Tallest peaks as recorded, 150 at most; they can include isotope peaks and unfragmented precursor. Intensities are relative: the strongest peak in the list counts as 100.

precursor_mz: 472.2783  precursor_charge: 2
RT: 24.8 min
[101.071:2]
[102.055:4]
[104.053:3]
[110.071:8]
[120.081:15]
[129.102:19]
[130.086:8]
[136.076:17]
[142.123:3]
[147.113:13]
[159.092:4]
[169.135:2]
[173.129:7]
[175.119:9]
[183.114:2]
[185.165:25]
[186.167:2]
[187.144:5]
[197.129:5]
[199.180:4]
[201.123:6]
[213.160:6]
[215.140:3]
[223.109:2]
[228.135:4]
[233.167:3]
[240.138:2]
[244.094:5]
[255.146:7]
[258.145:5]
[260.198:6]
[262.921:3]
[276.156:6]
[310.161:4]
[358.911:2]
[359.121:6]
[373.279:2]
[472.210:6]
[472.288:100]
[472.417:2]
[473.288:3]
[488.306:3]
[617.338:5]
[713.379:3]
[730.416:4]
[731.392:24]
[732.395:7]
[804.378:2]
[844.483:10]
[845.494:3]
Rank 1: VLNEDIIK
Estimated confidence: secure, 99%
Close rivals: none
PTMs: none | Chemical formula: C42H74N10O14 | Cleavages seen: 7 of 7 | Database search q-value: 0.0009 | Measured neutral mass: 942.542 Da | Residues the ladder does not order: none
Matched peaks: 147.113 y1+, 260.198 y2+, 373.279 y3+, 488.306 y4+, 617.338 y5+, 731.392 y6+, 844.483 y7+, 213.160 b2+, 129.102 y1-H2O+, 130.086 y1-NH3+, 713.379 y6-H2O+, 185.165 a2+, 359.121 internal NED, 102.055 E immonium, 186.167 a2+ iso1, 732.395 y6+ iso1

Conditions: Recorded for this sample: organism: Plasmodium falciparum; strain: NF54; extract: streptavidin pull-down of biotinylated proteins; method: nanoLC-MS/MS Orbitrap Exploris 480 DDA positive mode. Proteolysis was carried out with trypsin. The data were collected using HCD fragmentation.